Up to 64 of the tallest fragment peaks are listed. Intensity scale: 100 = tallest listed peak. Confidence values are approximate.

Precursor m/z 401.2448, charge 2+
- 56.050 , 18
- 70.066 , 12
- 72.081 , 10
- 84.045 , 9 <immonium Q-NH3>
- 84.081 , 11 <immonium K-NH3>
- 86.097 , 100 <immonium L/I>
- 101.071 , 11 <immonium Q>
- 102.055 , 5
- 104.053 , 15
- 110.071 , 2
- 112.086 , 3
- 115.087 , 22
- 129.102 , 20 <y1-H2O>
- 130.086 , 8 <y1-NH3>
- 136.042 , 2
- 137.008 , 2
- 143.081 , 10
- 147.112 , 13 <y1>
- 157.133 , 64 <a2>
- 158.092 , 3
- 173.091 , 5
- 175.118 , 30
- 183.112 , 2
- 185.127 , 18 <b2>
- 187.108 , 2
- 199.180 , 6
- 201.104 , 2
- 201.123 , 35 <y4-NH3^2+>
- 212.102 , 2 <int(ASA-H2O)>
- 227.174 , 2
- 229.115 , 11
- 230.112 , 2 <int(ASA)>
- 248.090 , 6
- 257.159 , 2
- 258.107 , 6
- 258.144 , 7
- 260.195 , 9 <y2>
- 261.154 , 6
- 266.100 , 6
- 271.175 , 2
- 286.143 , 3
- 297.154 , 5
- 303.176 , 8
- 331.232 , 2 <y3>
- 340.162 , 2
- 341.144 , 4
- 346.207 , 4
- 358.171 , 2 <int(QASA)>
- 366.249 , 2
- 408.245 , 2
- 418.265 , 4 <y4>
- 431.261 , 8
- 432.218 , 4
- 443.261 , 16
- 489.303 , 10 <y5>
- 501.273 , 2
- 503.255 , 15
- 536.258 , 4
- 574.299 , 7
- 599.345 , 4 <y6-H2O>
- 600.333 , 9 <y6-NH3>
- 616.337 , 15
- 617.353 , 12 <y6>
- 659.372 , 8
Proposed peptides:
- ALQASALK (95%)
Elemental formula: C35H64N10O11; Mass error: -0.7 ppm; Share of listed intensity explained: 53%; Bond coverage: 6 of 7

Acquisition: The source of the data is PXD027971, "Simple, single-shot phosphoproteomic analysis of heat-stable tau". Species in the dataset: Macaca mulatta and Rattus norvegicus. Conditions of this sample: material: dorsolateral prefrontal cortex; time: 25.3 years of age; age group: aged; extract: heat-stable fraction, total lysate (unenriched). The digest was prepared with trypsin. MS instrument: Q Exactive.